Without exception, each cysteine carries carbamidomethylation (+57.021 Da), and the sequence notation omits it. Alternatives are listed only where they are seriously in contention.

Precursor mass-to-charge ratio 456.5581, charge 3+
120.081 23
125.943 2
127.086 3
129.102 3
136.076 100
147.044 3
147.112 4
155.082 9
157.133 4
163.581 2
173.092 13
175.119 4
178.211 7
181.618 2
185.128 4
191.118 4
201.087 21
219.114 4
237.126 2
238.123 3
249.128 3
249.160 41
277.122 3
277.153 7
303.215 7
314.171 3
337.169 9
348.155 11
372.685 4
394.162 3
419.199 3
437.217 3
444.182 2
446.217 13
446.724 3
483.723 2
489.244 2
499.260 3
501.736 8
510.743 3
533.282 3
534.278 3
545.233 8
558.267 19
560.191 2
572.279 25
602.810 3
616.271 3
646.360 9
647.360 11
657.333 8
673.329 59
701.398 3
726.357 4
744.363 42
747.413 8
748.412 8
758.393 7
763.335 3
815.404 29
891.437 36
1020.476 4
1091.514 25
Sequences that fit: {"YLAEFATGN[-17.0265]DRK": 0.70}
Peak identities:
120.081 23 imm F
125.943 2 ?
127.086 3 ?
129.102 3 y1-H2O
136.076 100 imm Y
147.044 3 ?
147.112 4 y1
155.082 9 internal AT-H2O
157.133 4 internal LA-CO
163.581 2 ?
173.092 13 internal AT
175.119 4 ?
178.211 7 ?
181.618 2 ?
185.128 4 internal LA
191.118 4 internal FA-CO
201.087 21 internal AE
219.114 4 internal FA
237.126 2 ?
238.123 3 ?
249.128 3 y4-H2O^2+
249.160 41 a2
277.122 3 ?
277.153 7 b2
303.215 7 y2
314.171 3 internal LAE
337.169 9 y6^2+
348.155 11 internal AEF
372.685 4 y7^2+
394.162 3 ?
419.199 3 ?
437.217 3 y8-H2O^2+
444.182 2 ?
446.217 13 y8^2+
446.724 3 ?
483.723 2 ?
489.244 2 ?
499.260 3 ?
501.736 8 y9-H2O^2+
510.743 3 y9^2+
533.282 3 ?
534.278 3 ?
545.233 8 ?
558.267 19 ?
560.191 2 ?
572.279 25 y5
602.810 3 y11^2+
616.271 3 ?
646.360 9 ?
647.360 11 ?
657.333 8 ?
673.329 59 y6
701.398 3 ?
726.357 4 y7-H2O
744.363 42 y7
747.413 8 ?
748.412 8 ?
758.393 7 ?
763.335 3 ?
815.404 29 ?
891.437 36 y8
1020.476 4 y9
1091.514 25 y10

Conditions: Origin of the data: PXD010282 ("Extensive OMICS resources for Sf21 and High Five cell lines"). The study covers Spodoptera frugiperda and Trichoplusia ni. Recorded for this sample: strain: High Five; material: cells; extract: tryptic peptides, high pH reversed-phase prefractionated; method: MaxQuant Andromeda peak list, HCD FTMS. The peptides result from digestion with trypsin. The peak lists were processed by MaxQuant, which moves fragments of known charge to their 1+ m/z.